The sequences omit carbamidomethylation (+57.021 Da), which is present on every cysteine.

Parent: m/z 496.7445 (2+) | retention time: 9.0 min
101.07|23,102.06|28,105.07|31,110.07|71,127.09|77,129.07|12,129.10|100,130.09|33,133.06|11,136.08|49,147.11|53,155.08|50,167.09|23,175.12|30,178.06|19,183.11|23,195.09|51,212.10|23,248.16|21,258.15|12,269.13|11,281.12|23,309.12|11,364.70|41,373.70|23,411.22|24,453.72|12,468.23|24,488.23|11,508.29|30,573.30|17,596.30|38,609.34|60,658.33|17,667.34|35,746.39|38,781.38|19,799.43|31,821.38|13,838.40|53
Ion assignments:
- 101.07: imm Q
- 127.09: a2
- 129.07: internal-AG
- 129.10: y1-H2O
- 130.09: y1-NH3
- 136.08: imm Y
- 147.11: y1
- 155.08: b2
- 212.10: b3
- 248.16: y2
- 269.13: internal-PGN
- 309.12: b4-NH3
- 411.22: y3
- 468.23: y9++
- 488.23: p-NH3++
- 596.30: y5
- 667.34: y6
- 781.38: y7
- 821.38: y8-NH3
- 838.40: y8
Peptide: GPGNAGQYTK 0.99
Theoretical neutral mass: 991.4723 Da
Mass error: +2.2 ppm
Share of listed intensity explained: 54%
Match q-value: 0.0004
Protein match: Acidic mammalian chitinase-like (LOC116288316, A0A6P8HE76)
Residues: 285-294
Stretches of unproven order: G6-Q7

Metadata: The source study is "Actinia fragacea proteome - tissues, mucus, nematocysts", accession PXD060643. Organism(s): Actinia fragacea. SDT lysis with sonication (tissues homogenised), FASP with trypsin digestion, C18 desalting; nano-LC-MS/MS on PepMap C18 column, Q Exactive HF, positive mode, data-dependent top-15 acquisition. Experimental condition: extract: SDT buffer protein extract, trypsin digest. enzyme=trypsin. The fragmentation method was HCD, and the measurements were made on Q Exactive HF.